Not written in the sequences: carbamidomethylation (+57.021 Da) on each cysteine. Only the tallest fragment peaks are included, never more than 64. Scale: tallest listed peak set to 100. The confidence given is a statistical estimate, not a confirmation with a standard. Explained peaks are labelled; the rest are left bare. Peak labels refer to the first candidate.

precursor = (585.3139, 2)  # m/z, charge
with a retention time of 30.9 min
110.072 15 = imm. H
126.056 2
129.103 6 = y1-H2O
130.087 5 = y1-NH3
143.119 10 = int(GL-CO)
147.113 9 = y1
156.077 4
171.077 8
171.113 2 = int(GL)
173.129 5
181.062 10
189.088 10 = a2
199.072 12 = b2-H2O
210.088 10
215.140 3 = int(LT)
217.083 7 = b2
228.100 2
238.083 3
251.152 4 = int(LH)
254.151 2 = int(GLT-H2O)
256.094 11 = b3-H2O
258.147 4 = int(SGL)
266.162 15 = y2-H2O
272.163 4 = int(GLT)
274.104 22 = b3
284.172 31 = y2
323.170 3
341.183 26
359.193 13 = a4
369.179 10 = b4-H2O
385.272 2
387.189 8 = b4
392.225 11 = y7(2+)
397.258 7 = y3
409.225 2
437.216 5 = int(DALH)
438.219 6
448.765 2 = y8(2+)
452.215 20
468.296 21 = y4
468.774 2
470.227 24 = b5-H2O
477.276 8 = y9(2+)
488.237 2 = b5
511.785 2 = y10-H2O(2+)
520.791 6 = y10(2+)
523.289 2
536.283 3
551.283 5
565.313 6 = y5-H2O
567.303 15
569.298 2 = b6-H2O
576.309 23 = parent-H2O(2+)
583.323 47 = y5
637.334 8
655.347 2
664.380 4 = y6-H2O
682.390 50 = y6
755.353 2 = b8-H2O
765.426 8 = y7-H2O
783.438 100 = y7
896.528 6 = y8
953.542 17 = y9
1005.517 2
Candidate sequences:
1. ESGLTVDALHK	high
PTMs: none
Molecular formula: C50H84N14O18
Calculated monoisotopic mass: 1168.6088 Da
Cleavages seen: 10 of 10
Source protein: Oxidized purine nucleoside triphosphate hydrolase (NUDT1, P36639)
Position in protein: 56-66
Species: Homo sapiens

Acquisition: The sample was taken from Homo sapiens. The data were collected using HCD fragmentation.